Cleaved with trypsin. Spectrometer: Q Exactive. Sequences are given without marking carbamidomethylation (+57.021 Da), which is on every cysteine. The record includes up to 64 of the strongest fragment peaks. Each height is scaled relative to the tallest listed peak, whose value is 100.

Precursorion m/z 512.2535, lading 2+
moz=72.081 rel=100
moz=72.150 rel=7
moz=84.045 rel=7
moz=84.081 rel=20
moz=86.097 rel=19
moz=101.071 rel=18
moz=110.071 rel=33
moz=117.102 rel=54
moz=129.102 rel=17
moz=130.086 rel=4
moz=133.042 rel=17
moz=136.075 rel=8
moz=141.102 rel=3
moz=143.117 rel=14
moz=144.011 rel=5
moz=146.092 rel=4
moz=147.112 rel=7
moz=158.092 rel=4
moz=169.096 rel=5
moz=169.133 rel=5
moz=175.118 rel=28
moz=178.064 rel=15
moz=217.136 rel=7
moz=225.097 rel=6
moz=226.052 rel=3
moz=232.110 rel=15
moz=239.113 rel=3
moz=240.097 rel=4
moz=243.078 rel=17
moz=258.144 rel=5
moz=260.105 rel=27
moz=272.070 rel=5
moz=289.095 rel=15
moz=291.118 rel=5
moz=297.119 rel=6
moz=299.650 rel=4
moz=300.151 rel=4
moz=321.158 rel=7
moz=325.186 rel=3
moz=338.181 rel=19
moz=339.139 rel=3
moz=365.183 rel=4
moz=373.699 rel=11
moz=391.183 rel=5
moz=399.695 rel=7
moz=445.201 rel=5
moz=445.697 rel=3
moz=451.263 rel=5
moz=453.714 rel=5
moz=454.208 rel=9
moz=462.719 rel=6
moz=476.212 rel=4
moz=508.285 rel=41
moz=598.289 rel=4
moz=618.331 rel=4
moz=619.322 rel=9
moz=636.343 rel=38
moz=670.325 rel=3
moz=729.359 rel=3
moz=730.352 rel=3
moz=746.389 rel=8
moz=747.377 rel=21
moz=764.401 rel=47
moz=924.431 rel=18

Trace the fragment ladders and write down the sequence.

The neutral mass is 1022.492 Da for the 2+ precursor at m/z 512.2535.

y-ion ladder, read starting at the C-terminus, from H2O plus a proton (19.018):
y1 175.118: +156.100 = R
y2 338.181: +163.063 = Y
y3 451.263: +113.082 = L/I
y4 508.285: +57.022 = G
y5 636.343: +128.058 = Q
y6 764.401: +128.058 = Q
y7 924.431: +160.030 = C(+57.02)
Remaining mass between the last y ion and MH+: 99.07 = V

This spectrum was matched to VCQQGLYR, which has a computed mass of 1022.497 Da. The mass differences alone cannot distinguish L from I.

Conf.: 99%
Fragment ions: 72.081 (immonium V), 84.045 (immonium Q-17), 86.097 (immonium L/I), 101.071 (immonium Q), 133.042 (immonium C(cam)), 136.075 (immonium Y), 158.092 (y_1-17), 175.118 (y_1), 232.110 (a_2), 260.105 (b_2), 289.095 (int. CQ), 321.158 (y_2-17), 338.181 (y_2), 451.263 (y_3), 454.208 (y_7-17(2+)), 462.719 (y_7(2+)), 508.285 (y_4), 619.322 (y_5-17), 636.343 (y_5), 747.377 (y_6-17), 764.401 (y_6), 924.431 (y_7)